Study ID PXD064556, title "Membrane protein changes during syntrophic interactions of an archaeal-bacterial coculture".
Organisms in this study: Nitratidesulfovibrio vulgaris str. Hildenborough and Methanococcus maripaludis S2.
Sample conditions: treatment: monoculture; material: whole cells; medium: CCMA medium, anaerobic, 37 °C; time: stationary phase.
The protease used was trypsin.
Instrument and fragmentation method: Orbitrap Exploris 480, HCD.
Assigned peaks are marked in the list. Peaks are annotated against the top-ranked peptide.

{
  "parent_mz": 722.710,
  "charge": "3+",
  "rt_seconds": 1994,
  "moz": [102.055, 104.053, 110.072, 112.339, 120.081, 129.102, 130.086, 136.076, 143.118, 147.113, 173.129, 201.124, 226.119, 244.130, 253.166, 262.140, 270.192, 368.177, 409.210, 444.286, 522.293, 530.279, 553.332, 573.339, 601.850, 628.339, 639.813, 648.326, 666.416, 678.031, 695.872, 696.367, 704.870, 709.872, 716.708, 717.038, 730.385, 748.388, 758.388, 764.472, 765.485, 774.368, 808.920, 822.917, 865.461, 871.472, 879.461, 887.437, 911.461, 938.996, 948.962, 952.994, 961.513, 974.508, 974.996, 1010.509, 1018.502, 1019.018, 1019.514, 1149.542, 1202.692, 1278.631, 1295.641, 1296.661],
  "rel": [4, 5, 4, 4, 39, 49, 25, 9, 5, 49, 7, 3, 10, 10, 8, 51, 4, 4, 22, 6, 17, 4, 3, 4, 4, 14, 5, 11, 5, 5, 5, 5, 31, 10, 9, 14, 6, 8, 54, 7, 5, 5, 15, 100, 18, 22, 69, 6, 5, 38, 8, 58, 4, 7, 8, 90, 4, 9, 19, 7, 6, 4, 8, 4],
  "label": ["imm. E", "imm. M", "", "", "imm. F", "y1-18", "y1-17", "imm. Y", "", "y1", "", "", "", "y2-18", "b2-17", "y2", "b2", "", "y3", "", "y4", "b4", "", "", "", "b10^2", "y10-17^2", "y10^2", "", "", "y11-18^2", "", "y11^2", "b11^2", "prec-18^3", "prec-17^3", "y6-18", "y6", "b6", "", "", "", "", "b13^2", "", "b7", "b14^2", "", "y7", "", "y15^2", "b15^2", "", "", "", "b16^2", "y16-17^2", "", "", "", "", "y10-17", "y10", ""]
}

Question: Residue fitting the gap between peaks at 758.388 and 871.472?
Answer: For a gap of 113.084, the match is leucine or isoleucine (L/I), with residue mass 113.084.

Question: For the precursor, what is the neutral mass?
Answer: Subtract 1.00728 from the m/z and multiply the result by 3: 2165.108 Da.

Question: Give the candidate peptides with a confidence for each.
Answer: IREMVELPMRYPELFDK - 0.99